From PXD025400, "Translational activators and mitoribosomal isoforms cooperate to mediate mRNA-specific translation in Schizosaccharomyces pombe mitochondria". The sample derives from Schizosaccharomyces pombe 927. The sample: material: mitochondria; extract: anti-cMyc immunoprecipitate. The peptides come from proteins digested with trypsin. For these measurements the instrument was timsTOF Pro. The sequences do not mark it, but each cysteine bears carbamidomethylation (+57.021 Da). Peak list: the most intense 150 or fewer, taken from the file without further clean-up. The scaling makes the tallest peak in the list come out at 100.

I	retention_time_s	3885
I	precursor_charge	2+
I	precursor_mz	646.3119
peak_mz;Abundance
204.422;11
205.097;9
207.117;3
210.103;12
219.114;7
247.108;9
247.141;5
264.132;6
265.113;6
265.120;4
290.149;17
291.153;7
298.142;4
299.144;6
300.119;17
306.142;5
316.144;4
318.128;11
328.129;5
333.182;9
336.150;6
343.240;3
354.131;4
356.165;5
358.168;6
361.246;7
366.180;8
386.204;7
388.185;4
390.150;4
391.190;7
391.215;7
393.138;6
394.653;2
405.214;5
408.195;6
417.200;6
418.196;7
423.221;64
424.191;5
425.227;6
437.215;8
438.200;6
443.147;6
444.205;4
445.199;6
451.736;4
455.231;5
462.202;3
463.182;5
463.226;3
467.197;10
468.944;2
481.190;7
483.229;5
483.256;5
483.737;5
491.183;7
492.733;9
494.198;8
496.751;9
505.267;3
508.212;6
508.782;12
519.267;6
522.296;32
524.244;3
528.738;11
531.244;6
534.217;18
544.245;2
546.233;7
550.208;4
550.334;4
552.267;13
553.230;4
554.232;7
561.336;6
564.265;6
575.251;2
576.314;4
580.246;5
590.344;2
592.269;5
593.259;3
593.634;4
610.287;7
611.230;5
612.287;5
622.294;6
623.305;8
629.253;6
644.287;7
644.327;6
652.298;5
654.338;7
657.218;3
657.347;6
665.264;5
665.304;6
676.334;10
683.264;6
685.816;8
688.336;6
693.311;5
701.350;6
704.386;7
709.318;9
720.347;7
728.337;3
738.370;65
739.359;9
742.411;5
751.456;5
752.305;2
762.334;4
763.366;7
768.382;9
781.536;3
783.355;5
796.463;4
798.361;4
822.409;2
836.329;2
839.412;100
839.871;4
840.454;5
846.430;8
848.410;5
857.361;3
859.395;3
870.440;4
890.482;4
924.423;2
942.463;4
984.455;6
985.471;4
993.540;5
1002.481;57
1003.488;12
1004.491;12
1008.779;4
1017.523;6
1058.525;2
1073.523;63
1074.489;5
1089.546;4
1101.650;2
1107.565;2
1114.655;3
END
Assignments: 423.221 [y3+] | 522.296 [y4+] | 738.370 [y6+] | 839.412 [y7+] | 1002.481 [y8+] | 1073.523 [y9+] | 219.114 [b2+] | 290.149 [b3+] | 405.214 [y3-H2O+] | 505.267 [y4-NH3+] | 720.347 [y6-H2O+] | 984.455 [y8-H2O+] | 985.471 [y8-NH3+] | 492.733 [y8-H2O++] | 528.738 [y9-NH3++] | 247.108 [int. YT-H2O] | 265.120 [int. YT] | 417.200 [int. TSEV] | 483.229 [int. FAYT] | 291.153 [b3+ iso1] | 1003.488 [y8+ iso1] | 1004.491 [y8+ iso2]
Proposed peptide: AFAYTSEVFEK
Reliability: 0.99
Modifications: none
Calculated mass: 1290.6132 Da
Precursor error: -3.1 ppm
Bond coverage: 6 of 10
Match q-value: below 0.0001
Protein: Protein adenylyltransferase SelO, mitochondrial (SPAC20G4.05c, O13890)
Residues: 371-381
Taxon: Schizosaccharomyces pombe
Neutral mass: 1290.609 Da
Residues the ladder does not order: A1-F2, S6-E7, F9-K11